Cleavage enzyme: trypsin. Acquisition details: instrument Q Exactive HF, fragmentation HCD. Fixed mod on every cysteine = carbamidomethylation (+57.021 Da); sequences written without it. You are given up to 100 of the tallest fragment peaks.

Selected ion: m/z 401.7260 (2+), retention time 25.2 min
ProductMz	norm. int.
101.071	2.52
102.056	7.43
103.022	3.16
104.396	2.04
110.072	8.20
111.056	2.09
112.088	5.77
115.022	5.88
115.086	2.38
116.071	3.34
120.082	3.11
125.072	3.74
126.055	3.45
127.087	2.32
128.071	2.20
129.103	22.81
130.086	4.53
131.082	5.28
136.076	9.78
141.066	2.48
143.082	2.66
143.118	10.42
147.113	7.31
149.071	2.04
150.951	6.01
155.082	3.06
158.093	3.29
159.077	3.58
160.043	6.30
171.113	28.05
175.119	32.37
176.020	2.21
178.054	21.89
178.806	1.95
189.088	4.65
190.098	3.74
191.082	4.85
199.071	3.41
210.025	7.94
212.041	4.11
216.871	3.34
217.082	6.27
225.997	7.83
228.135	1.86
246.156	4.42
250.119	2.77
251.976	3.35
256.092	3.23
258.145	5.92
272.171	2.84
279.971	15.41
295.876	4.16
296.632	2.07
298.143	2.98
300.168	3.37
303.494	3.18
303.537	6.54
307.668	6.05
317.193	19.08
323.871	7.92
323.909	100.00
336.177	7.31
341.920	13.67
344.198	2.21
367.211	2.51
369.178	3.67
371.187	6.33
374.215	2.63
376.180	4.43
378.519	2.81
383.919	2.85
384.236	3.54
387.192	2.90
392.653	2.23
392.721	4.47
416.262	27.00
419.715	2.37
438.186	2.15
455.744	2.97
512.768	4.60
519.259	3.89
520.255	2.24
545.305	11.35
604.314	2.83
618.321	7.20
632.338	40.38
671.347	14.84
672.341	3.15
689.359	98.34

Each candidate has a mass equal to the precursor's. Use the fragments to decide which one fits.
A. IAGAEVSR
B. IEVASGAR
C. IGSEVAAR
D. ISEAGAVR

C
Compare the matched b and y ions: 3 for A, 3 for B, 10 for C and 2 for D.

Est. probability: 99%
Peaks accounted for:
| m/z | ion |
|---|---|
| 102.056 | imm. E |
| 112.088 | imm. R-NH3 |
| 115.086 | int(AA-CO) |
| 143.082 | int(AA) |
| 143.118 | a2 |
| 158.093 | y1-NH3 |
| 171.113 | b2 |
| 175.119 | y1 |
| 189.088 | int(SE-CO) |
| 199.071 | int(SE-H2O) |
| 217.082 | int(SE) |
| 246.156 | y2 |
| 258.145 | b3 |
| 300.168 | y3-NH3 |
| 307.668 | y6-H2O(2+) |
| 317.193 | y3 |
| 336.177 | y7-H2O(2+) |
| 369.178 | b4-H2O |
| 387.192 | b4 |
| 392.721 | precursor-H2O(2+) |
| 416.262 | y4 |
| 545.305 | y5 |
| 632.338 | y6 |
| 671.347 | y7-H2O |
| 689.359 | y7 |